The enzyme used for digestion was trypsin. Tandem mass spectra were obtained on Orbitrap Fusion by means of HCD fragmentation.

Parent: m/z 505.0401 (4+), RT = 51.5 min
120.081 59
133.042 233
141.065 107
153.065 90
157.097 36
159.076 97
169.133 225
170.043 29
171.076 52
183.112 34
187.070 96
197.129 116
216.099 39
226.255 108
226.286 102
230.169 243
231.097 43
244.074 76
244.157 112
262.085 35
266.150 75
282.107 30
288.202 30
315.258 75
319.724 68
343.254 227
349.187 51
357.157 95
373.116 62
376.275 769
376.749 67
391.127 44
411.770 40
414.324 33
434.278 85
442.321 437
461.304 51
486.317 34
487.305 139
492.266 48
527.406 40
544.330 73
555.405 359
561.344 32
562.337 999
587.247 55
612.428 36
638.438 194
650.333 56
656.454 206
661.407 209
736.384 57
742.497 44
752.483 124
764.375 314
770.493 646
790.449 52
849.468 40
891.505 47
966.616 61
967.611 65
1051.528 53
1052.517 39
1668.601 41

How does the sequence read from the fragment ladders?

Precursor: m/z 505.0401; charge: 4+; neutral mass: 2016.131 Da.

Reading the y ions from the C-terminus, with water plus a proton (19.018) as the start:
y1 376.275: +357.257 = K(+229.16)
y? 562.337: +186.062 = tentatively W, or A + D, or E + G, order unknown
y? 661.407: +99.070 = V
y? 790.449: +129.042 = E
y? 891.505: +101.056 = T
y? 1051.528: +160.023 = C(+57.02)
Last y -> MH+ (whole peptide): 965.61 = a gap (residues unknown)

b ladder from the N-terminus, baseline proton = 1.007:
b1 343.254: +342.247 = L/I with the terminal +229.16
b2 442.321: +99.067 = V
b3 555.405: +113.084 = L/I
b4 656.454: +101.049 = T
b5 770.493: +114.039 = N
b7 966.616: +196.123 = tentatively P + V, order unknown

Together the steps give (tmt)-LVLTN(196.123 Da)C(cam)TEV(186.062 Da)K(tmt), with each open stretch written as its mass. Mass does not tell L from I, so L stands for either.

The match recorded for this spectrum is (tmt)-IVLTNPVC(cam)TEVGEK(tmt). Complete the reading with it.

196.123: PV, 196.121 by calculation
186.062: GE, 186.064 by calculation
The peptide's calculated mass is 2016.133 Da.

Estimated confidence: 0.99
Ion assignments: {"y1": 376.275, "y3": 562.337, "y4": 661.407, "y5": 790.449, "y6": 891.505, "y7": 1051.528, "b1": 343.254, "b2": 442.321, "b3": 555.405, "b4": 656.454, "b5": 770.493, "b7": 966.616, "y2-H2O": 487.305, "y2-H2O++": 244.157, "y3-H2O": 544.330, "b4-H2O": 638.438, "b5-H2O": 752.483, "a1": 315.258, "a2": 414.324, "a3": 527.406, "a5": 742.497, "internal VG": 157.097, "internal GE-CO": 159.076, "internal PV-CO": 169.133, "internal GE": 187.070, "internal PV": 197.129, "internal TN": 216.099, "internal TE": 231.097, "internal C(cam)T-H2O": 244.074, "internal C(cam)T": 262.085, "internal PVC(cam)": 357.157, "internal C(cam)TE-H2O": 373.116, "internal C(cam)TE": 391.127, "internal PVC(cam)TE": 587.247, "immonium C(cam)": 133.042, "tag ion": 230.169, "b7 iso1": 967.611}